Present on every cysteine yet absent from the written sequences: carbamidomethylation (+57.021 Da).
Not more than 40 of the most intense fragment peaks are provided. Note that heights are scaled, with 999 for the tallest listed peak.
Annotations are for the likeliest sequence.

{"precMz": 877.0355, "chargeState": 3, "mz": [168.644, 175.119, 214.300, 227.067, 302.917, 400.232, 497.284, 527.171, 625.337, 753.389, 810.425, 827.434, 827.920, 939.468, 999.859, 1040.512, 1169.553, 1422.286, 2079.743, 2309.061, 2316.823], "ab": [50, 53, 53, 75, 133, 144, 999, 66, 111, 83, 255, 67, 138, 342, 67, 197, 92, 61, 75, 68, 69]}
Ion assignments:
175.119 y1
400.232 y3
497.284 y4
625.337 y5
753.389 y6
810.425 y7
939.468 y8
1040.512 y9
1169.553 y10
227.067 b2-H2O
527.171 b5-H2O
First choice: EDGNEEDKENQGDETQ(+0.98)GQQPPQR 90%
Formula: C102H157N33O49
Precursor mass error: +1.5 ppm
Bonds covered: 9 of 22
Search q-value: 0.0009
Measured neutral mass: 2628.085 Da
Residues whose order the peaks leave open: E1-D13, P21-Q22

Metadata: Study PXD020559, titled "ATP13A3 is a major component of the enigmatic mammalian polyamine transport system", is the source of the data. The sample comes from Cricetulus griseus. Experimental condition: strain: CHO cells; material: cells; extract: membrane fraction. Proteins were subjected to digestion with trypsin. Acquired on Q Exactive HF. Fragment peaks have been charge-reduced to 1+ wherever their charge could be determined.